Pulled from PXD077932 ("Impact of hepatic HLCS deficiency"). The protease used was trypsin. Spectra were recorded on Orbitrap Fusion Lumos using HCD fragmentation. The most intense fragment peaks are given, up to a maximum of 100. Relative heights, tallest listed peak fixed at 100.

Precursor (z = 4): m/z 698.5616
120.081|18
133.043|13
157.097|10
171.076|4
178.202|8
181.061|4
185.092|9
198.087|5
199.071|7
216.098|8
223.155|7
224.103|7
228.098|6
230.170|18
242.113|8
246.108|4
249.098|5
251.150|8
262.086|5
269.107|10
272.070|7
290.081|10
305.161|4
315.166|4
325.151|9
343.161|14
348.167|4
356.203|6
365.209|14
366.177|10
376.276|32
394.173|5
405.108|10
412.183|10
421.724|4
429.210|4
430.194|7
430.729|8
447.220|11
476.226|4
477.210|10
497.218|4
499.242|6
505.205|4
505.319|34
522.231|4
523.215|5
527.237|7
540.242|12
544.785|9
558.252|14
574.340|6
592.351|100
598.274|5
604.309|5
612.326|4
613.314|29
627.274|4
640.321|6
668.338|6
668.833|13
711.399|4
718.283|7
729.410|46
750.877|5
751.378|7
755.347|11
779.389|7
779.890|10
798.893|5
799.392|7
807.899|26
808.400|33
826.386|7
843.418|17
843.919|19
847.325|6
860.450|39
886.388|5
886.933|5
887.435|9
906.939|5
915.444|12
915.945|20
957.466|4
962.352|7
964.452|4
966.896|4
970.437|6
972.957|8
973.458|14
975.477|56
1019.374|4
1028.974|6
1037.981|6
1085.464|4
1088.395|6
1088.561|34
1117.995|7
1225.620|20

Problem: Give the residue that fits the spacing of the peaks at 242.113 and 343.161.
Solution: The spacing comes out at 101.048. That corresponds to threonine (T), residue mass 101.048.

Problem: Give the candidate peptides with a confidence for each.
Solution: PSGTSQC(+57.02)EDGSAGGFQHLDMHSEK(+229.16) (confidence 99%)

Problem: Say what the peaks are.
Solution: 376.276 (y1); 505.319 (y2); 592.351 (y3); 729.410 (y4); 365.209 (y4^2); 860.450 (y5); 430.729 (y5^2); 975.477 (y6); 1088.561 (y7); 544.785 (y7^2); 1225.620 (y8); 613.314 (y8^2); 750.877 (y10^2); 779.389 (y11^2); 807.899 (y12^2); 843.418 (y13^2); 886.933 (y14^2); 915.444 (y15^2); 972.957 (y16^2); 185.092 (b2); 242.113 (b3); 343.161 (b4); 430.194 (b5); 558.252 (b6); 718.283 (b7); 847.325 (b8); 962.352 (b9); 1019.374 (b10); 574.340 (y3-H2O); 711.399 (y4-H2O); 356.203 (y4-H2O^2); 421.724 (y5-H2O^2); 957.466 (y6-H2O); 604.309 (y8-H2O^2); 668.338 (y9-H2O^2); 668.833 (y9-NH3^2); 798.893 (y12-H2O^2); 799.392 (y12-NH3^2); 906.939 (y15-NH3^2); 964.452 (y16-NH3^2); 1028.974 (y17-NH3^2); 224.103 (b3-H2O); 325.151 (b4-H2O); 412.183 (b5-H2O); 540.242 (b6-H2O); 1088.395 (b11-H2O); 157.097 (a2); 315.166 (a4); 198.087 (internal SQ-H2O); 216.098 (internal SQ); 223.155 (internal HL-CO); 228.098 (internal SGT-H2O); 246.108 (internal SGT); 251.150 (internal HL); 262.086 (internal C(+57.02)E-CO); 269.107 (internal MH); 272.070 (internal C(+57.02)E-H2O); 290.081 (internal C(+57.02)E); 366.177 (internal HLD); 405.108 (internal C(+57.02)ED); 497.218 (internal HLDM); 120.081 (immonium F); 133.043 (immonium C(cam)); 230.170 (tag ion); 751.378 (y10^2 isotope); 779.890 (y11^2 isotope); 808.400 (y12^2 isotope); 843.919 (y13^2 isotope); 887.435 (y14^2 isotope); 915.945 (y15^2 isotope); 973.458 (y16^2 isotope)

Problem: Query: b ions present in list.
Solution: b2, b3, b4, b5, b6, b7, b8, b9 and b10.

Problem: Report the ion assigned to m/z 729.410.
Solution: m/z 729.410 is y4: the last 4 residues (HSEK), charge 1+.

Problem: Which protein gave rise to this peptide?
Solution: Cystathionine beta-synthase (Cbs, Q91WT9), residues 2 to 25.